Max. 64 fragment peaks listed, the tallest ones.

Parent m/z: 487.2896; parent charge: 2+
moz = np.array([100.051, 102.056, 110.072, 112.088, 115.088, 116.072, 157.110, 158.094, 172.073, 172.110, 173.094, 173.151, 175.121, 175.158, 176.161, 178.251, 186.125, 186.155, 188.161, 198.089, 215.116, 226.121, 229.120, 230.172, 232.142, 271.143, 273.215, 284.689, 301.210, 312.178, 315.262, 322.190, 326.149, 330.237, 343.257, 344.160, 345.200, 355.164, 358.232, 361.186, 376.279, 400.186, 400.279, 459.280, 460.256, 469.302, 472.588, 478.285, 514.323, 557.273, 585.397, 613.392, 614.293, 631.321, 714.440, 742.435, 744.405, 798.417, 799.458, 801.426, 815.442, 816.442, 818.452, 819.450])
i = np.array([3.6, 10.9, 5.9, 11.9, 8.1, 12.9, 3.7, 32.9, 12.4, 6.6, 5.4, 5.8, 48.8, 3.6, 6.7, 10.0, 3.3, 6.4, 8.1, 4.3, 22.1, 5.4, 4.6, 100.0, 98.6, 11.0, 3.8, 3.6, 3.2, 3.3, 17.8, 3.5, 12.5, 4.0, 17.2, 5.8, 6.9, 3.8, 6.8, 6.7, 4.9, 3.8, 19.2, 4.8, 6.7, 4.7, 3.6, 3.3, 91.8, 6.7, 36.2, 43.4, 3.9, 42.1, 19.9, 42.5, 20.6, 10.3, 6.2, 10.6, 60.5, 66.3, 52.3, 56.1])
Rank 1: [TMT6plex]-LGNVEGR
Estimated confidence: 0.55
Also possible: [TMT6plex]-GLNVEGR (0.20)
Measured neutral mass: 972.565 Da
What each peak is (first sequence): 102.056 [immonium E], 112.088 [immonium R-NH3], 157.110 [y1-H2O], 158.094 [y1-NH3], 172.073 [int(GN)], 175.121 [y1], 215.116 [y2-NH3], 229.120 [int(VE)], 230.172 [whole tag], 232.142 [y2], 271.143 [int(GNV)], 315.262 [a1], 343.257 [b1], 344.160 [y3-NH3], 361.186 [y3], 400.186 [int(GNVE)], 400.279 [b2], 460.256 [y4], 478.285 [parent-H2O++], 514.323 [b3], 557.273 [y5-NH3], 585.397 [a4], 613.392 [b4], 614.293 [y6-NH3], 631.321 [y6], 714.440 [a5], 742.435 [b5], 799.458 [b6]

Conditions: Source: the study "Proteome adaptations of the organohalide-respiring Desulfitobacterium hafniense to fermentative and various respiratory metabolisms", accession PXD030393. Source organism: Desulfitobacterium hafniense DCB-2. The protease here was trypsin. Spectra from Orbitrap Fusion Lumos, fragmentation method HCD.